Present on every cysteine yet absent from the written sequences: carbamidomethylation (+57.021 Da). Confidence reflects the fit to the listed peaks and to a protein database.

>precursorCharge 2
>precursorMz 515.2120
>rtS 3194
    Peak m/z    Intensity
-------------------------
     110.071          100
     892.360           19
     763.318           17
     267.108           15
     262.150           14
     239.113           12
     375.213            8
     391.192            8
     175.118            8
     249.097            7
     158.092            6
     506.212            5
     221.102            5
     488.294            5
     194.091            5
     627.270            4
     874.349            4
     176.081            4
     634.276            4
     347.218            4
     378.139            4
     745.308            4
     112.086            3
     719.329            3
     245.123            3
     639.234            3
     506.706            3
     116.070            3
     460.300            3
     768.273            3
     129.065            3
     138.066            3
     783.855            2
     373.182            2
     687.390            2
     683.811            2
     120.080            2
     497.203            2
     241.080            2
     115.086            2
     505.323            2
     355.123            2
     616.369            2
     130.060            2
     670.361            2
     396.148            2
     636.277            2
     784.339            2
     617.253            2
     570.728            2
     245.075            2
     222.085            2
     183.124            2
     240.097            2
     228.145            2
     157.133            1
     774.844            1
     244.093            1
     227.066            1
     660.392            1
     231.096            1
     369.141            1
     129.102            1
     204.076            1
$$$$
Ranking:
#1 HEEQDESR - 99%
Modified residues: none | Molecular formula: C39H60N14O19 | Share of listed intensity explained: 70% | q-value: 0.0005 | From protein: SWI/SNF-related matrix-associated actin-dependent regulator of chromatin subfamily A member 4 (SMARCA4, P51532) | Organism: Homo sapiens | Measured neutral mass: 1028.409 Da
Peaks accounted for: 110.07 immonium H, 892.36 y7, 763.32 y6, 267.11 b2, 262.15 y2, 239.11 a2, 391.19 y3, 175.12 y1, 249.10 b2-H2O, 158.09 y1-NH3, 874.35 y7-H2O, 634.28 y5, 378.14 b3-H2O, 745.31 y6-H2O, 112.09 immonium R-NH3, 245.12 y2-NH3, 639.23 b5, 768.27 b6, 373.18 y3-H2O, 396.15 b3, 617.25 y5-NH3, 245.08 int. DE, 244.09 int. QD, 227.07 int. DE-H2O

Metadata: The sample was prepared from Homo sapiens. Conditions of this sample: strain: Expi293F; material: purified recombinant PBAF complex bound to acetylated nucleosome; treatment: DSS cross-linking with ADP-BeF3. Peptides were produced with trypsin as the protease. Instrument = Q Exactive; fragmentation = HCD.